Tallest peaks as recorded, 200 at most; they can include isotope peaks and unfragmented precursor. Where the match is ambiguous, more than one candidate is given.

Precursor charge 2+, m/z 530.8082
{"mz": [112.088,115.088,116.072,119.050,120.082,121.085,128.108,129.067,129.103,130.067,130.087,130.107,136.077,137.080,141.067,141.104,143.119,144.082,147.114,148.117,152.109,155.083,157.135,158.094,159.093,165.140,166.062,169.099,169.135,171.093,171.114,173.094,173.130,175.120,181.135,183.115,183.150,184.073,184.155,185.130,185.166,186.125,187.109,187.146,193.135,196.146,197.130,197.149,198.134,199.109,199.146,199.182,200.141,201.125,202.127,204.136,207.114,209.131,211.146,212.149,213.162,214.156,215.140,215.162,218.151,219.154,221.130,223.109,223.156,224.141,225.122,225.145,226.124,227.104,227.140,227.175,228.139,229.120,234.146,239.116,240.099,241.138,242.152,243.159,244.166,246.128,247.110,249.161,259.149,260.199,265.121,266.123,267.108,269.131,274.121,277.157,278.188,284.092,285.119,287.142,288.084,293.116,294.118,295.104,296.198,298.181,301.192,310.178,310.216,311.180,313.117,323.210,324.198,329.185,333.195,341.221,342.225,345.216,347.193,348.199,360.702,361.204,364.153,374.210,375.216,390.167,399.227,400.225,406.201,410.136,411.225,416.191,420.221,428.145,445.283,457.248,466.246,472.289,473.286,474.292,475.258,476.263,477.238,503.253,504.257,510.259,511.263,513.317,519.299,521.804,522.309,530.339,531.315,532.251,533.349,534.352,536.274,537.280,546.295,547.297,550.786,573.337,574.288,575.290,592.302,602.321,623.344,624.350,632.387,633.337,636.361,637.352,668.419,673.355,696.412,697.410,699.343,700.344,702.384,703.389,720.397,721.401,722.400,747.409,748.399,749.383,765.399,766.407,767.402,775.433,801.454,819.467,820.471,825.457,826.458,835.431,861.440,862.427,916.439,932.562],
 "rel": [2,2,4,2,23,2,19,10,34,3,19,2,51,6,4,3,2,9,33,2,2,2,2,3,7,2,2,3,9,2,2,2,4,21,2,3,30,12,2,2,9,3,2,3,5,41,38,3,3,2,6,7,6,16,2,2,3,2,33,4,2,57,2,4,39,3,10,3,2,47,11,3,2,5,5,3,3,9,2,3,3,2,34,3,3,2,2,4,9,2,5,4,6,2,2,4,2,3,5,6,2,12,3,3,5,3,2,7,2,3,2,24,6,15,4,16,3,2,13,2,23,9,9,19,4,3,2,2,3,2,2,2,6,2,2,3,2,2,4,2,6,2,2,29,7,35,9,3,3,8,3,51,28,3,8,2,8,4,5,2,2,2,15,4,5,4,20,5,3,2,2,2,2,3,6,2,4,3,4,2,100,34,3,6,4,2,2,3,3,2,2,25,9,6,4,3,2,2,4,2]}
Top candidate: QLVPLYEAK - 0.99
Modified residues: none
Formula: C50H81N11O14
Precursor mass error: +5.1 ppm
Bonds covered: 7 of 8
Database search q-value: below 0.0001
Neutral mass: 1059.602 Da
Order not shown by the fragments: Q1-L2
Matched peaks: 129.103 [y1-H2O+]; 130.087 [y1-NH3+]; 130.107 [y1-H2O+ isotope]; 136.077 [imm Y]; 137.080 [imm Y isotope]; 147.114 [y1+]; 148.117 [y1+ isotope]; 169.135 [internal-VP-CO]; 183.150 [internal-PL-CO]; 184.155 [internal-PL-CO isotope]; 185.166 [internal-LV-CO]; 197.130 [internal-VP]; 198.134 [internal-VP isotope]; 200.141 [y2-H2O+]; 201.125 [y2-NH3+]; 202.127 [y2-NH3+ isotope]; 211.146 [internal-PL]; 212.149 [internal-PL isotope]; 213.162 [internal-LV]; 214.156 [a2+]; 215.162 [a2+ isotope]; 218.151 [y2+]; 219.154 [y2+ isotope]; 224.141 [b2-H2O+]; 225.122 [b2-NH3+]; 225.145 [b2-H2O+ isotope]; 226.124 [b2-NH3+ isotope]; 242.152 [b2+]; 249.161 [internal-LY-CO]; 265.121 [internal-YE-CO]; 277.157 [internal-LY]; 293.116 [internal-YE]; 294.118 [internal-YE isotope]; 310.216 [internal-LVP]; 323.210 [b3-H2O+]; 324.198 [b3-NH3+]; 329.185 [y3-H2O+]; 341.221 [b3+]; 342.225 [b3+ isotope]; 347.193 [y3+]; 348.199 [y3+ isotope]; 360.702 [y6++]; 361.204 [y6++ isotope]; 364.153 [internal-YEA]; 374.210 [internal-PLY]; 375.216 [internal-PLY isotope]; 406.201 [internal-LYE]; 477.238 [internal-LYEA]; 503.253 [internal-PLYE]; 504.257 [internal-PLYE isotope]; 510.259 [y4+]; 511.263 [y4+ isotope]; 521.804 [prec-H2O++]; 522.309 [prec-H2O++ isotope]; 533.349 [b5-H2O+]; 534.352 [b5-H2O+ isotope]; 574.288 [internal-PLYEA]; 575.290 [internal-PLYEA isotope]; 623.344 [y5+]; 624.350 [y5+ isotope]; 696.412 [b6-H2O+]; 697.410 [b6-H2O+ isotope]; 702.384 [y6-H2O+]; 703.389 [y6-H2O+ isotope]; 720.397 [y6+]; 721.401 [y6+ isotope]; 722.400 [y6+ 2nd isotope]; 801.454 [y7-H2O+]; 819.467 [y7+]; 820.471 [y7+ isotope]; 825.457 [b7-H2O+]; 826.458 [b7-H2O+ isotope]

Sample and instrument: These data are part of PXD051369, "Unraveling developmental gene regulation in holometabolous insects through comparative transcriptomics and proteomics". Derived from Bombyx mori. The sample: material: whole animal; time: egg, freshly laid (white); stage: egg. Enzymatic digestion was performed using trypsin. Data were collected with HCD fragmentation on Orbitrap Exploris 480.